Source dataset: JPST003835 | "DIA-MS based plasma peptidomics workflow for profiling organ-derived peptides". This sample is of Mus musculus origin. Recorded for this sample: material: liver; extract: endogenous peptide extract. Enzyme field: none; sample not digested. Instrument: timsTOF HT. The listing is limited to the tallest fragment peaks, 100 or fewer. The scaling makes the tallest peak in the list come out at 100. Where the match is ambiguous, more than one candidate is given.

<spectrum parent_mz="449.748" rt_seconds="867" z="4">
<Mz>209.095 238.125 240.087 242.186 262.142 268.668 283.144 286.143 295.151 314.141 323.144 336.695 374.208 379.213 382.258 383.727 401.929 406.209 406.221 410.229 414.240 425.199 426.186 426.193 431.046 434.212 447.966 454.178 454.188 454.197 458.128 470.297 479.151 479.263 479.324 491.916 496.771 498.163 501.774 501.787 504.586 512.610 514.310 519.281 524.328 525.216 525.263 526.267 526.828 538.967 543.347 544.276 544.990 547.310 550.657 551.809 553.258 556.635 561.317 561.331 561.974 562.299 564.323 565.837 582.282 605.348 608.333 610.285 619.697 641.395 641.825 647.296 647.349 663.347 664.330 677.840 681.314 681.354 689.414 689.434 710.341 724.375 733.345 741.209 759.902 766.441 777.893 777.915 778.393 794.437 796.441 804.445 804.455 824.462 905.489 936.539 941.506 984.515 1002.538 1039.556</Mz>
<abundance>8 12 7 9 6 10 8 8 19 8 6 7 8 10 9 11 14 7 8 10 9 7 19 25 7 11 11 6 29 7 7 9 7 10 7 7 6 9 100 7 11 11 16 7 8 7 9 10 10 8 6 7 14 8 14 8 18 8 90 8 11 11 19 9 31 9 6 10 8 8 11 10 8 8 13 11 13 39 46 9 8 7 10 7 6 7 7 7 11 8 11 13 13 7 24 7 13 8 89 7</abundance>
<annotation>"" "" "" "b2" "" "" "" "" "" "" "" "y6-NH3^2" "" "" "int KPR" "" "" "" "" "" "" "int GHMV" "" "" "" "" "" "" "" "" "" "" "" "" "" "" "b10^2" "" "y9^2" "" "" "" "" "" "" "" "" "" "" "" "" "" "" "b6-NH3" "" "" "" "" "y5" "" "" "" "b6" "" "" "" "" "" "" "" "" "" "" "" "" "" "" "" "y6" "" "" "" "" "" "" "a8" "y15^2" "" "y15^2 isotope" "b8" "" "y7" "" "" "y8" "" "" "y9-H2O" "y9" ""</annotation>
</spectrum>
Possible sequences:
* IKGAGHMVPTDKPRAAF (confidence 0.90)
Modified residues: none; Calculated monoisotopic mass: 1794.9563 Da; Explained intensity: 35%; Backbone bonds with an ion: 7 of 16; Organism: Mus musculus; Measured neutral mass: 1794.963 Da